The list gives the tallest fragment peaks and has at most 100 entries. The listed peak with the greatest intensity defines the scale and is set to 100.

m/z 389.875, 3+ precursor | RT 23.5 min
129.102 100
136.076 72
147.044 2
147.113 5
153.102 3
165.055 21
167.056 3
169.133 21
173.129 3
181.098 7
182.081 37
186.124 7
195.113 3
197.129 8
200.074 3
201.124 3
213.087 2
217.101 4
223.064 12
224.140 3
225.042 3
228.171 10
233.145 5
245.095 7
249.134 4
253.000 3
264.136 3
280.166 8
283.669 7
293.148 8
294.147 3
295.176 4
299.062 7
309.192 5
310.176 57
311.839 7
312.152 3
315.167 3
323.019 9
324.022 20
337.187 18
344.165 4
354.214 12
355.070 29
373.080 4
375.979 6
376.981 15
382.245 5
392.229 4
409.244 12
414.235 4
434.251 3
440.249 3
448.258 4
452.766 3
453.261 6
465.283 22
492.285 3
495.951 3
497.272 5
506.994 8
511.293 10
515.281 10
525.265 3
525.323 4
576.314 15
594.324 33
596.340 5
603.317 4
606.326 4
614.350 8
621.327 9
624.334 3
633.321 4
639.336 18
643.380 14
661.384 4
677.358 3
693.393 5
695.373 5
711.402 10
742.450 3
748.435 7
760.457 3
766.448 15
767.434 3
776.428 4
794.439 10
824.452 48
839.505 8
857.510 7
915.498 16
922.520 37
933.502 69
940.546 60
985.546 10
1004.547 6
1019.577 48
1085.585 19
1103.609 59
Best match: M(+15.99)PVGKETVKY
How sure: 99%
Modified residues: oxidation on M1 | Calculated mass: 1166.6005 Da | Matched intensity: 32% | Backbone bonds with an ion: 7 of 9 | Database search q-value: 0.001 | Species: Homo sapiens | Stretches of unproven order: M1-P2, E6-T7
Fragment ions:
| m/z | ion |
|---|---|
| 136.076 | imm(Y) |
| 181.098 | b2-CH4SO |
| 182.081 | y1 |
| 217.101 | a2 |
| 245.095 | b2 |
| 280.166 | b3-CH4SO |
| 293.148 | y2-NH3 |
| 310.176 | y2 |
| 315.167 | internal-GKE |
| 337.187 | b4-CH4SO |
| 344.165 | b3 |
| 382.245 | internal-PVGK |
| 409.244 | y3 |
| 414.235 | internal-VGKE |
| 453.261 | y8-H2O²⁺ |
| 465.283 | b5-CH4SO |
| 492.285 | y4-H2O |
| 594.324 | b6-CH4SO |
| 621.327 | y5-H2O |
| 639.336 | y5 |
| 695.373 | b7-CH4SO |
| 767.434 | y6 |
| 794.439 | b8-CH4SO |
| 824.452 | y7 |

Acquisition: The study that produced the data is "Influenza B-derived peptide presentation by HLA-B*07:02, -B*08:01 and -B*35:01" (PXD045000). The sample was taken from Homo sapiens. Recorded for this sample: strain: C1R.B*35:01; material: B-lymphoblastoid cells; genotype: transfected with HLA-B*35:01; treatment: uninfected; extract: HLA class I peptides immunopurified with W6/32 antibody; fraction: pool 2. Digestion protocol: none (no protease). Instrument used: Q Exactive.